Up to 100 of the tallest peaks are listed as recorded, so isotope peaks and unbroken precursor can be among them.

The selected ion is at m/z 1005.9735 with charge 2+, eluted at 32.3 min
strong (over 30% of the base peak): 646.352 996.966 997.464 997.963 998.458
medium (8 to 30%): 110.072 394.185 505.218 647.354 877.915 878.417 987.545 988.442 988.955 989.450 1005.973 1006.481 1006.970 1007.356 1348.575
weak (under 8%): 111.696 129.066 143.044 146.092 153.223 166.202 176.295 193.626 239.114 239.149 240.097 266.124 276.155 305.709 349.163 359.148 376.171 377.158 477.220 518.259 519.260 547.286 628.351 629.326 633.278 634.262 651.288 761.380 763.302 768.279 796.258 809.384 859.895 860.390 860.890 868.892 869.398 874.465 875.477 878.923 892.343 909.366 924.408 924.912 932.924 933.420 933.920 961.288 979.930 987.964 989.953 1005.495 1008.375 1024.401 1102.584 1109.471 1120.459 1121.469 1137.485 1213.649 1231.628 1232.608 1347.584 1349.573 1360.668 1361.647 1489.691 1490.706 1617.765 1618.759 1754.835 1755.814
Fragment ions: Imm-H at 110.072, b2-18 at 239.114, b2-17 at 240.097, internal QH at 266.124, y2 at 276.155, b3-18 at 376.171, b3-17 at 377.158, b3 at 394.185, b4-17 at 505.218, y4 at 547.286, y5-18 at 628.351, y5-17 at 629.326, b5-18 at 633.278, b5-17 at 634.262, y5 at 646.352, y5 M+1 at 647.354, b5 at 651.288, y6 at 761.380, b6-17 at 763.302, y13^2 at 809.384, b14-17^2 at 859.895, b14-17^2 M+1 at 860.390, b14-17^2 M+2 at 860.890, y7 at 874.465, y14^2 at 877.915, y14^2 M+1 at 878.417, y14^2 M+2 at 878.923, b7-17 at 892.343, b7 at 909.366, b15-17^2 at 924.408, b15-17^2 M+1 at 924.912, b15^2 at 932.924, y15-17^2 at 933.420, y15-17^2 M+1 at 933.920, y8 at 987.545, precursor-18^2 at 996.966, precursor-17^2 at 997.464, precursor-17^2 M+1 at 997.963, precursor-17^2 M+2 at 998.458, precursor^2 at 1005.973, precursor^2 M+1 at 1006.481, b8 at 1024.401, y9 at 1102.584, b9-17 at 1120.459, b9-17 M+1 at 1121.469, b9 at 1137.485, y10 at 1231.628, b11-18 at 1347.584, b11-17 at 1348.575, b11-17 M+1 at 1349.573, y11 at 1360.668, y12 at 1489.691, y12 M+1 at 1490.706, y13 at 1617.765, y13 M+1 at 1618.759, y14 at 1754.835
Proposed peptide: QQHQEEEDILDVRDEK, 99%
PTMs: none
Molecular formula: C82H131N25O34
Monoisotopic mass: 2009.9290 Da
Protein: G patch domain-containing protein 4 (GPATCH4, Q5T3I0)
Protein positions: 383-398
Order not shown by the fragments: R13-D14

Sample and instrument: Sample source (organism): Homo sapiens. Proteolysis: trypsin. MS/MS fragmentation: HCD.